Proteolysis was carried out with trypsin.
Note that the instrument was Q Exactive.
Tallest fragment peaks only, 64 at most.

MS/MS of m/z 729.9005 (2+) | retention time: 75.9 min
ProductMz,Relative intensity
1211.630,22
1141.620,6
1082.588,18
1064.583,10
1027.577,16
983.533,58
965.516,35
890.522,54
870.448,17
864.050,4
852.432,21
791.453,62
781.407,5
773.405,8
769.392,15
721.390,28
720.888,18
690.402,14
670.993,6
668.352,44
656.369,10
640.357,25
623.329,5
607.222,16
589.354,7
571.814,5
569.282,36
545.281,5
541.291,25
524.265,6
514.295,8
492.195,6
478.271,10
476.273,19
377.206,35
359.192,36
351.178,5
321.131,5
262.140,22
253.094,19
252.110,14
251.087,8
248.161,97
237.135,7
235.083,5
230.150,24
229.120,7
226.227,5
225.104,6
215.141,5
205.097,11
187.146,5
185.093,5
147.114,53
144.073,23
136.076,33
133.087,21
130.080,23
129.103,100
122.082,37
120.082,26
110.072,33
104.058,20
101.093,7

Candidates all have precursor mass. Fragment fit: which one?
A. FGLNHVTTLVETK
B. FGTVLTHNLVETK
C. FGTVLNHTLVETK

Select A (FGLNHVTTLVETK). Ion matches (b and y): 20 for A, 11 for B and 13 for C.

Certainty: 0.99
Marked peaks: y1 147.11 | y2 248.16 | y3 377.21 | y4 476.27 | y5 589.35 | y6 690.40 | y7 791.45 | y8 890.52 | y9 1027.58 | y9++ 514.30 | y10 1141.62 | y12++ 656.37 | b2 205.10 | b5 569.28 | b6 668.35 | b7 769.39 | b8 870.45 | b9 983.53 | b10 1082.59 | b11 1211.63 | y1-H2O 129.10 | y2-H2O 230.15 | y3-H2O 359.19 | b8-H2O 852.43 | b9-H2O 965.52 | b10-H2O 1064.58 | a5 541.29 | a6 640.36 | p-H2O++ 720.89 | p-NH3++ 721.39 | int TL-CO 187.15 | int TL 215.14 | int VE 229.12 | int HV 237.14 | int NH 252.11 | int NHV 351.18 | H immonium 110.07 | F immonium 120.08